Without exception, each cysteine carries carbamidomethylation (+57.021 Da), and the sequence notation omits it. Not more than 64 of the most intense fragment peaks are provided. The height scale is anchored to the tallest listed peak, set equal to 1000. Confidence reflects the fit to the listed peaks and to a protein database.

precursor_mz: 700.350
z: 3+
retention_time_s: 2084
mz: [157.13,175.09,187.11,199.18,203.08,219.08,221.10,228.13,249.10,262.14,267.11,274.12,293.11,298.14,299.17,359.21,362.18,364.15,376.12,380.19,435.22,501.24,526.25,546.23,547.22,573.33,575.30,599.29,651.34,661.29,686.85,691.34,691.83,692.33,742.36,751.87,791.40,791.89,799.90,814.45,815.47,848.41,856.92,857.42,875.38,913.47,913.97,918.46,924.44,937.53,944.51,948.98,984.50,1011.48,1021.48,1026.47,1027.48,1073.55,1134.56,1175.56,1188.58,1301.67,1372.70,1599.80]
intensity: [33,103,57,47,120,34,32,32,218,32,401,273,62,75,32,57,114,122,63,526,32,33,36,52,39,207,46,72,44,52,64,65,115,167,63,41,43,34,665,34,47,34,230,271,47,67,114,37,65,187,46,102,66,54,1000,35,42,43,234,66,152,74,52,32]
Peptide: MAALNPEAIDEENKPSTLR, high
Elemental formula: C88H147N25O32S | Theoretical neutral mass: 2098.0365 Da | Share of listed intensity explained: 40% | Bonds covered: 12 of 18 | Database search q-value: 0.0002 | Protein's organism: Saccharomyces cerevisiae | Residues the ladder does not order: P6-E7, N13-K14, P15-R19
Annotation: 175.09 -> a2, 203.08 -> b2, 274.12 -> b3, 298.14 -> internal-PEA, 299.17 -> internal-ALN, 501.24 -> b5, 526.25 -> internal-PEAID, 573.33 -> y5, 651.34 -> y11++, 686.85 -> y12++, 799.90 -> y14++, 815.47 -> y7, 848.41 -> y15-NH3++, 856.92 -> y15++, 857.42 -> y15++ isotope, 913.47 -> y16++, 913.97 -> y16++ isotope, 944.51 -> y8, 948.98 -> y17++, 984.50 -> y18++, 1073.55 -> y9, 1188.58 -> y10, 1301.67 -> y11, 1372.70 -> y12

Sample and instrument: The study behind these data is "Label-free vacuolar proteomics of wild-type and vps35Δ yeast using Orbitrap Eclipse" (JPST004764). Sampled organism(s): Saccharomyces cerevisiae. Sample details: strain: BY4741; material: isolated vacuoles; genotype: vps35 deletion; time: stationary phase. Proteins were subjected to digestion with trypsin. Spectra were recorded on Orbitrap Eclipse using HCD fragmentation.